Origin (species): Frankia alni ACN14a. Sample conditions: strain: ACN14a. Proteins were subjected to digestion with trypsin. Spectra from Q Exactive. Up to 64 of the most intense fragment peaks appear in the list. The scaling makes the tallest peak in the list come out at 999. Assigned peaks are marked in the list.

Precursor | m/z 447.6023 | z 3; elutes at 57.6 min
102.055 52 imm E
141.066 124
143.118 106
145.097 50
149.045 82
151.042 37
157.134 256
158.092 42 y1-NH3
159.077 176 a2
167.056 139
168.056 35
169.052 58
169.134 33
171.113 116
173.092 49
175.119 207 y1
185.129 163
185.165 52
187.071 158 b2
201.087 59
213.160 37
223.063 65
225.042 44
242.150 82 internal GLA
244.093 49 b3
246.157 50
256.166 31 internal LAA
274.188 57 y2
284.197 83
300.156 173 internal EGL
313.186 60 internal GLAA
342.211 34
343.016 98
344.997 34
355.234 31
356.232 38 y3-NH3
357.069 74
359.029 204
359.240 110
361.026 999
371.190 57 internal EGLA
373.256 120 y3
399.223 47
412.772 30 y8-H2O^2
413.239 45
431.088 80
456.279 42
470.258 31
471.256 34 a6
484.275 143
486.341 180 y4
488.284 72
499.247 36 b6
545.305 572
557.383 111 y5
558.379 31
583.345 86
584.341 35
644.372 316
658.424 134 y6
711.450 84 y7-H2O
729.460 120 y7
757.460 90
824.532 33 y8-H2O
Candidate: GEGLAAIATALVVR, probability 0.99
PTMs: none | Calculated mass: 1339.7823 Da | Precursor mass error: +2.0 ppm | Intensity explained: 30% | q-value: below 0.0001 | Protein: 2-C-methyl-D-erythritol 2,4-cyclodiphosphate synthase (ispF, Q0RBN8) | Residues: 146-159 | Protein's organism: Frankia alni | Measured neutral mass: 1339.785 Da
Likely also present: ALVAEVIVGELAR (3+, m/z 447.27): b2 185.129, y2 246.157, b3 284.197, b4 355.234, y3 359.240, b5 484.275, y4 488.284, y5 545.305, b6 583.345, y6 644.372, y7 757.460